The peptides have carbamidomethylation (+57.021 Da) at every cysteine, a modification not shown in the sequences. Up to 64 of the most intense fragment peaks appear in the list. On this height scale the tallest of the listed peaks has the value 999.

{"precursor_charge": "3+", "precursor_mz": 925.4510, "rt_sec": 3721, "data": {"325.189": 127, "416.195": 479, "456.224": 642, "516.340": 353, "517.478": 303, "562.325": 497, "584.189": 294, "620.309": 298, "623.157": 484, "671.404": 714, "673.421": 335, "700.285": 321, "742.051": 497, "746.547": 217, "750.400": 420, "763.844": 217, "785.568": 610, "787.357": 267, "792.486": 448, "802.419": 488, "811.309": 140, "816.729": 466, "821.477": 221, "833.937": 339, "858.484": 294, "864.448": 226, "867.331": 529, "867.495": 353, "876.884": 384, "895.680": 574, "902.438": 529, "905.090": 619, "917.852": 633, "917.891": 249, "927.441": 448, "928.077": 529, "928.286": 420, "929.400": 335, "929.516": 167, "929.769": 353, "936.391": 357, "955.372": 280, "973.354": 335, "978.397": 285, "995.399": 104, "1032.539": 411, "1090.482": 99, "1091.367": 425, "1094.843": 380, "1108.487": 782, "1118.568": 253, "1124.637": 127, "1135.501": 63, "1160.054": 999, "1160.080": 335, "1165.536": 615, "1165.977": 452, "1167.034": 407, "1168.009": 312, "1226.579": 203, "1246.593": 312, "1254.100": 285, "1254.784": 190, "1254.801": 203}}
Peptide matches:
1. APVGMSSDSYIWDLENPNKPELALK: 75%
2. other: 25%
Neutral mass: 2773.331 Da
Ion assignments: 1108.487 is b11, 456.224 is b5, 562.325 is y10++, 833.937 is y14++, 1160.080 is y20++, 1254.100 is y22++, 325.189 is b4, 995.399 is b10, 1090.482 is b11-H2O

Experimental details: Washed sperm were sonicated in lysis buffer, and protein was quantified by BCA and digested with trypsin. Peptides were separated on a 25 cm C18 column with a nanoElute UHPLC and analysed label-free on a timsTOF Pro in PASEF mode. The protease used was trypsin. The measurements were made on timsTOF Pro.